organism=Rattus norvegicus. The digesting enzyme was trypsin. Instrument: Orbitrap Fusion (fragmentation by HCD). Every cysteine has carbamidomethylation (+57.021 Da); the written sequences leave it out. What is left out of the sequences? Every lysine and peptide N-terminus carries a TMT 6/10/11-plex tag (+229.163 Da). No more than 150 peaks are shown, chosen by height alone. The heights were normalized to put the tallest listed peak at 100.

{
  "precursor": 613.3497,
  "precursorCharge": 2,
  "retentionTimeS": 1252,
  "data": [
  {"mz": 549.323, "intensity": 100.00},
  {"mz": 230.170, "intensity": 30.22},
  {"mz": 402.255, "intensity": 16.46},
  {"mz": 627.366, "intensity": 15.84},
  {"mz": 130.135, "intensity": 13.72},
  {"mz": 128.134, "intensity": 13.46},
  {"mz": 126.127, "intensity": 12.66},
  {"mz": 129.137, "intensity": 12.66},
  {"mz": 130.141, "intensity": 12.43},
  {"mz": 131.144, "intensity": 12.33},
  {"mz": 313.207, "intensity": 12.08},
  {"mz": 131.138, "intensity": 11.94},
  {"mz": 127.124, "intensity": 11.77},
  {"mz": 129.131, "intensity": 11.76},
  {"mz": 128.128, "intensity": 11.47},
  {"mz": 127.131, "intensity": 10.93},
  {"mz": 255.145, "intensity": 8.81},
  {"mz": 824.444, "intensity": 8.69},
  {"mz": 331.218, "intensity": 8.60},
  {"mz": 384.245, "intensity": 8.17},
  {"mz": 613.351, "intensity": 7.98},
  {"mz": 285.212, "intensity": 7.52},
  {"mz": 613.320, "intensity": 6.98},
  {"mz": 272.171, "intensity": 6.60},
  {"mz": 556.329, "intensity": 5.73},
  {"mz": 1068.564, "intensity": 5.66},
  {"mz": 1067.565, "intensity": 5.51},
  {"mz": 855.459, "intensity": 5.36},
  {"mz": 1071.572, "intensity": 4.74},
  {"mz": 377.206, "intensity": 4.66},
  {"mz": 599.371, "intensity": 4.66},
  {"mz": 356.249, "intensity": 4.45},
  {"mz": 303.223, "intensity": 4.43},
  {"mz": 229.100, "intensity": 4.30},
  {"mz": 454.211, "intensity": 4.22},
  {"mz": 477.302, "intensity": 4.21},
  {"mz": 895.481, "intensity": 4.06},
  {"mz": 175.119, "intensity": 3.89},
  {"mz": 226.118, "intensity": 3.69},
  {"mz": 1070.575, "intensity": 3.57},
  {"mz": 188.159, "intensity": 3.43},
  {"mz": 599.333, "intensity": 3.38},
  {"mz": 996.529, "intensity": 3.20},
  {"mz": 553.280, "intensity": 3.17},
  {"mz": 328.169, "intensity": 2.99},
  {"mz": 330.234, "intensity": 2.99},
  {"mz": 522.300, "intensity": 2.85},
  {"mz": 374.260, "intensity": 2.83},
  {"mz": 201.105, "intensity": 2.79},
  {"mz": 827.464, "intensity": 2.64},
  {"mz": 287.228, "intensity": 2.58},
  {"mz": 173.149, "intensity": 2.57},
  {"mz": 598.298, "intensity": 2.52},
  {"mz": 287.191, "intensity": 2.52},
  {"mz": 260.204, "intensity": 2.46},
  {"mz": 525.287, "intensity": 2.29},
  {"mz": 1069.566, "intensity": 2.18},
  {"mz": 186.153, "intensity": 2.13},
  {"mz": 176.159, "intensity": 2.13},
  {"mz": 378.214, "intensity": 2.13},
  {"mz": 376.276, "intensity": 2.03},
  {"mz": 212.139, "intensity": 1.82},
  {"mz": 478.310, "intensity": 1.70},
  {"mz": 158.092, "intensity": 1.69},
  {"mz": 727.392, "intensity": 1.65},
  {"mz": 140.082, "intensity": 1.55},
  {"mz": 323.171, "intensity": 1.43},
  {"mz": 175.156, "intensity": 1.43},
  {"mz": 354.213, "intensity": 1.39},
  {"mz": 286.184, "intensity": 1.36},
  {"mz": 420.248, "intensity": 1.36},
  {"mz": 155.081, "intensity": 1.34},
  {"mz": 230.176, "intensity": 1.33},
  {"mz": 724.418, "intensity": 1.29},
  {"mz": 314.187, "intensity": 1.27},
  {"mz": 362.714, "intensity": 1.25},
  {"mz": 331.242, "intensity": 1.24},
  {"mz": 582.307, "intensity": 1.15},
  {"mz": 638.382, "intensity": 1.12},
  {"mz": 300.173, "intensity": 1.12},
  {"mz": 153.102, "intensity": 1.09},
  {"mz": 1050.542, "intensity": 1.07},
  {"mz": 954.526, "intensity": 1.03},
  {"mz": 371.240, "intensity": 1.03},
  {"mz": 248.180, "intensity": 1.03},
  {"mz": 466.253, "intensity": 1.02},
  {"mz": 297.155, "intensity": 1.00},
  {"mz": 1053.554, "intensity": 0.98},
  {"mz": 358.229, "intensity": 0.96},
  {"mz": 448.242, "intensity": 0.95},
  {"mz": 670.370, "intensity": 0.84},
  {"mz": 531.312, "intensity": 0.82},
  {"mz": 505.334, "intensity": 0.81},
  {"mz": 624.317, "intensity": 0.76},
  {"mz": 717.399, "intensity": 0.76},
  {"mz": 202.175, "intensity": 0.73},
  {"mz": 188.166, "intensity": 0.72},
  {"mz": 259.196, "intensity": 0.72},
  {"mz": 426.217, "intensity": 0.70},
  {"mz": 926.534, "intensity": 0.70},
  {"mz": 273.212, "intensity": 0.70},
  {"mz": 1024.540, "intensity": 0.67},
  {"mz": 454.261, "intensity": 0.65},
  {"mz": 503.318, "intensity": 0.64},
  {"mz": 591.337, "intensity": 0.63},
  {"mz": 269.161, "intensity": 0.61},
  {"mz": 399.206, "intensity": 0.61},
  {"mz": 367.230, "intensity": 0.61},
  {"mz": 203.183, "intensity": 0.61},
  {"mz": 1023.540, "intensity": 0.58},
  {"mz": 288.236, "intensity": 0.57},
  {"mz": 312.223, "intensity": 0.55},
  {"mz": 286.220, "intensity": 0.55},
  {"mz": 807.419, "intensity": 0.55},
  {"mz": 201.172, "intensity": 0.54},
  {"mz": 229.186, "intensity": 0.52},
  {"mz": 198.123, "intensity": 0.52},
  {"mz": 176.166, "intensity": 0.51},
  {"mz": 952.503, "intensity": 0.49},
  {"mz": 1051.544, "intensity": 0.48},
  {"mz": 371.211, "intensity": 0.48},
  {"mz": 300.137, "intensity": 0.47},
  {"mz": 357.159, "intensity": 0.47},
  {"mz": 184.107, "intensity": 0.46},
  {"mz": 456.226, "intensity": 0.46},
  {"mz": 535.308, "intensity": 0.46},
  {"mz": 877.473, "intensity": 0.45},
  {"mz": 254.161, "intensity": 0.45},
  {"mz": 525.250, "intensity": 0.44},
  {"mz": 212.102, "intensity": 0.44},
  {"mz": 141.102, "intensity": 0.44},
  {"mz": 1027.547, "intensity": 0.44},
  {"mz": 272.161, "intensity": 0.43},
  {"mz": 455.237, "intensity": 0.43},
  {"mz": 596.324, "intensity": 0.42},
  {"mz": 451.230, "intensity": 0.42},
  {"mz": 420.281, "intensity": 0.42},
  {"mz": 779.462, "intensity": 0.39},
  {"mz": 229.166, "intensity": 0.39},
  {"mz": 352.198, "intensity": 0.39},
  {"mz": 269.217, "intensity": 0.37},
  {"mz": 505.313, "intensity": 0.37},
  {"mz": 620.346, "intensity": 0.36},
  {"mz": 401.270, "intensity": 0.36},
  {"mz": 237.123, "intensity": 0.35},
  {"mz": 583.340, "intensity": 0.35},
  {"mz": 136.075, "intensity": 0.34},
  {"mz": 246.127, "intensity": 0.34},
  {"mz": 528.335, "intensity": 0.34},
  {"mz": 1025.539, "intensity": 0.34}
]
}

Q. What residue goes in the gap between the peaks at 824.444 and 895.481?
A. The gap comes to 71.037. The residue that fits is alanine (A), residue mass 71.037.

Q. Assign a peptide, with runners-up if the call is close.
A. TAPGAPMVPR (confidence 0.99)

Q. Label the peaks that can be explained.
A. cleaved tag 230.170; b(2) 402.255; b(5) 627.366; reporter ion 130.135; reporter ion 128.134; reporter ion 126.127; reporter ion 129.137; reporter ion 130.141; reporter ion 131.144; reporter ion 131.138; reporter ion 127.124; reporter ion 129.131; reporter ion 128.128; reporter ion 127.131; y(2)-NH3 255.145; y(8) 824.444; b(1) 331.218; b(2)-H2O 384.245; parent^2 613.351; y(2) 272.171; b(4) 556.329; b(7) 855.459; a(5) 599.371; a(1) 303.223; int(PGAPM) 454.211; y(9) 895.481; y(1) 175.119; int(APG) 226.118; y(5) 599.333; int(PGAPMV) 553.280; int(PMV) 328.169; a(2) 374.260; a(7) 827.464; y(1)-NH3 158.092; y(7) 727.392; int(PGAP) 323.171; y(3)-NH3 354.213; b(6) 724.418; y(5)-NH3 582.307; y(5)^2 300.173; b(8) 954.526; y(3) 371.240; int(APGA) 297.155; y(9)^2 448.242; y(6) 670.370; a(8) 926.534; int(APMV) 399.206; y(8)-NH3 807.419; int(APM) 300.137; int(GAPM) 357.159; y(2)-H2O 254.161; a(4) 528.335